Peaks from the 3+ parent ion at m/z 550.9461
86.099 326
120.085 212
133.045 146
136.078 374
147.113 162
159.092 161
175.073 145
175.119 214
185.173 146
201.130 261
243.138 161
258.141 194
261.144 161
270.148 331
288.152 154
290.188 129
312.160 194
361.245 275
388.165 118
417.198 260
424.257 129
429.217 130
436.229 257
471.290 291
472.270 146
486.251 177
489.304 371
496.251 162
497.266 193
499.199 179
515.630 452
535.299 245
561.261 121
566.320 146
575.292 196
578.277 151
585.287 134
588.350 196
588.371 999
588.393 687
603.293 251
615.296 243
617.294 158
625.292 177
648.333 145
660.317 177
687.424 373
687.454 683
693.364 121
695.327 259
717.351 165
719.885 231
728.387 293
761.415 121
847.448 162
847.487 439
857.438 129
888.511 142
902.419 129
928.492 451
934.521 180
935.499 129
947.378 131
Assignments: 147.113 = y(1); 361.245 = y(3); 489.304 = y(4); 588.371 = y(5); 175.073 = b(2); 288.152 = b(3); 417.198 = b(4); 471.290 = y(4)-H2O; 472.270 = y(4)-NH3; 270.148 = b(3)-H2O; 388.165 = WNS internal; 429.217 = LEW internal; 159.092 = immonium W
Interpretation: SSLEWNSC[+57.0215]VVQTLK (99%)
Molecular formula: C71H115N19O24S
Explained intensity: 24%
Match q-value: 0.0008
Observed mass: 1649.816 Da
Residues whose order the peaks leave open: W5-V9, T12-L13

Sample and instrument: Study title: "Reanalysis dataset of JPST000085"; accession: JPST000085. Organism: Homo sapiens. Recorded for this sample: strain: 585A1 induced pluripotent stem cell line; material: cells. Protein digestion was performed with trypsin. Which instrument? TripleTOF 5600.